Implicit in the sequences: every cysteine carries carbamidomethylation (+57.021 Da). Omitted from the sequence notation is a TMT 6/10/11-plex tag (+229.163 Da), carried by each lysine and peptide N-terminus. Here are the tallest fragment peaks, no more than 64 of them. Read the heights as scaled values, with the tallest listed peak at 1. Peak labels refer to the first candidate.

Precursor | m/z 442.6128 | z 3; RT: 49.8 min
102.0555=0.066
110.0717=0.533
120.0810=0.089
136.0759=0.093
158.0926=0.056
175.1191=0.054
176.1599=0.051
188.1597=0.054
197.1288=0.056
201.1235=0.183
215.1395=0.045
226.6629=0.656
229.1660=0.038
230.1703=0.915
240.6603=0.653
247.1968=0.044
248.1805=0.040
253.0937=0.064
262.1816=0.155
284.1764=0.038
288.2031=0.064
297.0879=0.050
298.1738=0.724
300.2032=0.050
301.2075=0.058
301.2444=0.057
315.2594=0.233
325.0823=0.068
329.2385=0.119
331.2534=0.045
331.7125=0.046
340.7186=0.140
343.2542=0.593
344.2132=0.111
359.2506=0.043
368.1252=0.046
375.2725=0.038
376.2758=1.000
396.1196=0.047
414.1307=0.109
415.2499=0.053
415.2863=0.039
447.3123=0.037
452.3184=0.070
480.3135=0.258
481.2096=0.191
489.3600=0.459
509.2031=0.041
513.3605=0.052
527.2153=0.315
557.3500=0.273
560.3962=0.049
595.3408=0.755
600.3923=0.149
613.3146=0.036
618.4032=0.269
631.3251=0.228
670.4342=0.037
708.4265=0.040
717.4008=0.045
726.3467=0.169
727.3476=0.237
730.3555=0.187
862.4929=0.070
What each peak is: 376.28 (y1 +K), 489.36 (y2 +L), 618.40 (y3 +E), 343.25 (b1 +L), 480.31 (b2 +H), 240.66 (b2(2+)), 595.34 (b3 +D), 298.17 (b3(2+)), 708.43 (b4 +L), 359.25 (y1-NH3), 600.39 (y3-H2O), 415.25 (y5-NH3(2+)), 315.26 (a1), 452.32 (a2), 253.09 (internal-HD), 102.06 (imm E), 110.07 (imm H), 230.17 (cleaved tag)
Interpretation: LHDLELK
Estimated confidence: 70%
Other contenders: LHDIEIK (prob. 25%)
The I/L forms fit the peaks equally well.

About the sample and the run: Source species: Mus musculus. Conditions of this sample: material: skeletal muscle. Proteolysis was carried out with trypsin. Spectra from Q Exactive HF.